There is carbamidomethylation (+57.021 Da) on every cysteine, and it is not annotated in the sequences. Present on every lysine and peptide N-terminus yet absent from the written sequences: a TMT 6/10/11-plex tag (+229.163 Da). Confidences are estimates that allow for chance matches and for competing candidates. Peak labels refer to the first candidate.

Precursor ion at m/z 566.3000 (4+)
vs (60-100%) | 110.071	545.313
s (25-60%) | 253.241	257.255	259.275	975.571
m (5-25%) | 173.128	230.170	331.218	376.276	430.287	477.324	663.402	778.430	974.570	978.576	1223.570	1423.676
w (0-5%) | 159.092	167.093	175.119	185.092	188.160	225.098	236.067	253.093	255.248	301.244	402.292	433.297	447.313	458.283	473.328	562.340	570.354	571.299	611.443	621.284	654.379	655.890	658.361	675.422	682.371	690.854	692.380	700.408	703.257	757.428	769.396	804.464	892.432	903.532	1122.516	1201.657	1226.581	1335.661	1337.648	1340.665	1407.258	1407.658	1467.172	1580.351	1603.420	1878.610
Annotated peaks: y1 = 376.276; y2 = 477.324; y3 = 663.402; y4 = 778.430; y9++ = 690.854; b1 = 331.218; b2 = 430.287; b3 = 545.313; b4 = 682.371; a2 = 402.292; a4 = 654.379; internal HS = 225.098; internal DH = 253.093; immonium H = 110.071; immonium W = 159.092; intact tag = 230.170
Rank 1: TVDHSITTEDRDWTK
Conf.: 99%
Monoisotopic mass: 2261.1694 Da
Precursor mass error: +0.7 ppm
Share of listed intensity explained: 48%
Backbone bonds with an ion: 9 of 14
From protein: Filamin (MGAL_10B000650, A0A8B6DL76)
Location: 1498-1512
Taxon: Mytilus galloprovincialis

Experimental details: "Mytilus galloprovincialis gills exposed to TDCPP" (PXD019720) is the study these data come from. The biological material was derived from Mytilus galloprovincialis. The sample: run type: fraction series; material: gills; mixed conditions: control, solvent control (acetone) and TDCPP 10 µg/L at 7 and 28 days; extract: high pH reversed-phase peptide fraction; fraction: fraction 3. For digestion, trypsin was used. Spectra from LTQ Orbitrap Elite.